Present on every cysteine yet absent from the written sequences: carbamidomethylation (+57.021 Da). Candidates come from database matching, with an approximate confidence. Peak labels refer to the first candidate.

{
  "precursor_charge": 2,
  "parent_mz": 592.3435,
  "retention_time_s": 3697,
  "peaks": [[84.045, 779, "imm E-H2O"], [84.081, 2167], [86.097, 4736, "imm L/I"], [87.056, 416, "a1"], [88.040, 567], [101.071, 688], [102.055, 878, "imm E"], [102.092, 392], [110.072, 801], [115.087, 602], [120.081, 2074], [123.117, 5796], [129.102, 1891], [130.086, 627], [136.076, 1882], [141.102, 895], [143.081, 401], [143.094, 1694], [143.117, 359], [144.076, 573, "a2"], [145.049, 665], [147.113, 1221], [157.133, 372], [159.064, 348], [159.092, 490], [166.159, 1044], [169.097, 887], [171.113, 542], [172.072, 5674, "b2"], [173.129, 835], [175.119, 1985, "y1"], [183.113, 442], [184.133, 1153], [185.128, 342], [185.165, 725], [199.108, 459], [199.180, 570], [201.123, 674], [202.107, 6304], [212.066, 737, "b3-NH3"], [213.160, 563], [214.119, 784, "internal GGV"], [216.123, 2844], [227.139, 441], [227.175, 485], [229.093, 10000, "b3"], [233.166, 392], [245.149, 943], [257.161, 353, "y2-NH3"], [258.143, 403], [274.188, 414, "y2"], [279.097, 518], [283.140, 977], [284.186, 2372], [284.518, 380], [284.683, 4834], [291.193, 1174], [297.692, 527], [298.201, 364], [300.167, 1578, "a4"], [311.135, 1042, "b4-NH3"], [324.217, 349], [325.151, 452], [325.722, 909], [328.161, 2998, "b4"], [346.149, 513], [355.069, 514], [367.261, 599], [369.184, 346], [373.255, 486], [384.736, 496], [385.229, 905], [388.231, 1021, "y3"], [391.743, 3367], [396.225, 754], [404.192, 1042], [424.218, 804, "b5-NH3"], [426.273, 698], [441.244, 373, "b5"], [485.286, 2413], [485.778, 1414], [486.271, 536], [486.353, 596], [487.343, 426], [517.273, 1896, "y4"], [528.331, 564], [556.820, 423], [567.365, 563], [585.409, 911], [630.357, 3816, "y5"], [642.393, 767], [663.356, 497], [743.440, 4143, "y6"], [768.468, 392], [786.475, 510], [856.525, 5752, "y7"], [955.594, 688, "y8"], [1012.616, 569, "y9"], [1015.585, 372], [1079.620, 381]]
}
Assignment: NGGVLLLENVR (0.99)
Share of listed intensity explained: 40%
Cleavages seen: 9 of 10
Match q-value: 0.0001
Neutral mass: 1182.672 Da
Order not fixed by the main ion series: N1-G2

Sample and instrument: Taxon: Ectocarpus siliculosus. Digestion enzyme: trypsin. Mass spectrometer Q Exactive HF-X, fragmentation HCD.